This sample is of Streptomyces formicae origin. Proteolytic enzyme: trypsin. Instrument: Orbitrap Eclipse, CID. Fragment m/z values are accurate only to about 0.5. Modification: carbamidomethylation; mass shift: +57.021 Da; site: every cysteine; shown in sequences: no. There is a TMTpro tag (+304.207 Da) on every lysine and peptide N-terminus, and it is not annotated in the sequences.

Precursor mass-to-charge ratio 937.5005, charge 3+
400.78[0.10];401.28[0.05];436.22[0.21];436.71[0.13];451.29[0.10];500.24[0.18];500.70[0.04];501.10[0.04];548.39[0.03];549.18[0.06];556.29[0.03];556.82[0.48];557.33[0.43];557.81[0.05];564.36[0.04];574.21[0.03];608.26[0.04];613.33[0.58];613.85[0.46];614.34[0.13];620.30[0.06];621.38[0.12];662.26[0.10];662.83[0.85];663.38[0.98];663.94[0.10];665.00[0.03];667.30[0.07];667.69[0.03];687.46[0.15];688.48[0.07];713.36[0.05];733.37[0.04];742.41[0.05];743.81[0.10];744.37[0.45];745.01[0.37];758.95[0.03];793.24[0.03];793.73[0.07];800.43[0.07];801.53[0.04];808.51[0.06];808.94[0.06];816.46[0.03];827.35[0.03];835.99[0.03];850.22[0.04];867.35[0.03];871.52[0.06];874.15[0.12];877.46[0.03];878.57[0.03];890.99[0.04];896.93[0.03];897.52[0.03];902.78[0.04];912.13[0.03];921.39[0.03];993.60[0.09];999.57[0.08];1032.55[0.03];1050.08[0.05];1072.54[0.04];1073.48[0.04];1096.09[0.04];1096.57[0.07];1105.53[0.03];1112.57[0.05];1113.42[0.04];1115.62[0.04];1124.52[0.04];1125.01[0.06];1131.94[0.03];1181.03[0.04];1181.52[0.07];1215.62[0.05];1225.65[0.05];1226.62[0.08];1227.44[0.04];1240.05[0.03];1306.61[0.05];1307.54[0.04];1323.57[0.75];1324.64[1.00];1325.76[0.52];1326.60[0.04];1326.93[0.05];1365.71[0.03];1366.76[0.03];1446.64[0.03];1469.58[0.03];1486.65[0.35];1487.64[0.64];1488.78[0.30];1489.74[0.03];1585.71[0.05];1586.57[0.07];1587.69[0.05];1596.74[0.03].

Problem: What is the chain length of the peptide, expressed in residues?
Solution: The peptide is 23 residues long.

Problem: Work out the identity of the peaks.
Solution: 549.18 = y5, 620.30 = y6 +A, 733.37 = y7 +L, 1226.62 = y11, 613.85 = y11²⁺, 1323.57 = y12 +P, 662.26 = y12²⁺, 1486.65 = y13 +Y, 743.81 = y13²⁺, 1585.71 = y14 +V, 574.21 = b3 +GPD, 687.46 = b4 +I, 800.43 = b5 +L, 400.78 = b5²⁺, 871.52 = b6 +A, 436.22 = b6²⁺, 999.57 = b7 +Q, 500.24 = b7²⁺, 1225.65 = b9 +LL, 1324.64 = b10 +V, 1487.64 = b11 +Y, 993.60 = y9-H2O, 556.29 = b3-H2O, 556.82 = y10²⁺ or b8²⁺, 688.48 = b4 13C, 801.53 = b5 13C, 1227.44 = y11 13C, 1325.76 = b10 13C, 1488.78 = b11 13C

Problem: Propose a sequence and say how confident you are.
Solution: GPDILAQLLVYPNTDYLADTASR
Estimated confidence: 99%

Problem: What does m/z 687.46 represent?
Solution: The ion b4 gives the peak at m/z 687.46; it corresponds to the first 4 residues (GPDI), charge 1+.

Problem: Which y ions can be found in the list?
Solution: y5, y6, y7, y11, y12, y13 and y14.